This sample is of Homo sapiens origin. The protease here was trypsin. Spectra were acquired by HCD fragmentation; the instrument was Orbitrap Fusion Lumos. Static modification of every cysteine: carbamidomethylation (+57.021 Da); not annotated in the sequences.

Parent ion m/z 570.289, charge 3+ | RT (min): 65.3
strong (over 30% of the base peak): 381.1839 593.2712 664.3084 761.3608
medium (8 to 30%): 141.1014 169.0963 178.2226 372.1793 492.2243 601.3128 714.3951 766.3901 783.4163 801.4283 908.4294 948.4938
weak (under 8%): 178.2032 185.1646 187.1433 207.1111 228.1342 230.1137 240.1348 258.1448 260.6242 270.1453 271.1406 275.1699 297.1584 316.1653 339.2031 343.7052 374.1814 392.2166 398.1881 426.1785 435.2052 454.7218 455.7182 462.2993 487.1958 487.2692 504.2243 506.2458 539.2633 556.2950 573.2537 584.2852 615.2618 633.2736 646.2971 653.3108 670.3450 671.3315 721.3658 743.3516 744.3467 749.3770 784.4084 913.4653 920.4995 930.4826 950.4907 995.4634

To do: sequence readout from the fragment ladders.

Precursor at m/z 570.289 and 3+, hence neutral mass 1707.845 Da.

y ions, from the C-terminus, starting at water plus a proton (19.018):
y2 275.1699: +256.1521 = a gap consistent with K + Q
y3 435.2052: +160.0353 = C(+57.02)
y4 492.2243: +57.0191 = G
y5 593.2712: +101.0469 = T
y6 664.3084: +71.0372 = A
y7 761.3608: +97.0524 = P
y8 908.4294: +147.0686 = F
y9 995.4634: +87.0340 = S
From the final y ion to the full peptide (MH+): 713.39 = a gap of unknown composition

b series from the N-terminal end, starting value H+ (1.007):
b? 374.1814: +373.1741 = a gap of unknown composition
b? 487.2692: +113.0878 = L/I
b? 601.3128: +114.0436 = N
b? 714.3951: +113.0823 = L/I
b? 801.4283: +87.0332 = S
b? 948.4938: +147.0655 = F

So far the sequence reads [373.1741]LNLSFPATGC[256.1521], with masses in place of the unread parts. Read L as L or I.

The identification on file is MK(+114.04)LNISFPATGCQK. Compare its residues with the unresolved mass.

373.1741: MK(+114.04), 373.178 by calculation
256.1521: QK, 256.154 by calculation
The peptide's calculated mass is 1707.844 Da.

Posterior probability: 99%
Assignments:
y7	761.3608
y7^2	381.1839
y5	593.2712
y6	664.3084
b6	801.4283
b7	948.4938
y7-18^2	372.1793
b5	714.3951
b6-18	783.4163
y4	492.2243
b4	601.3128
internal-PA	169.0963
y8	908.4294
internal-PA-28	141.1014
b6-17	784.4084
y8^2	454.7218
internal-ATG	230.1137
b3	487.2692
b2	374.1814
internal-PAT	270.1453
y7-18	743.3516
b4-17	584.2852
y2-17	258.1448
internal-PATGC	487.1958
y6-18	646.2971
b7-18	930.4826
a7	920.4995
y3	435.2052
y9	995.4634
b6-18^2	392.2166
internal-LN	228.1342
internal-FPA	316.1653
y2	275.1699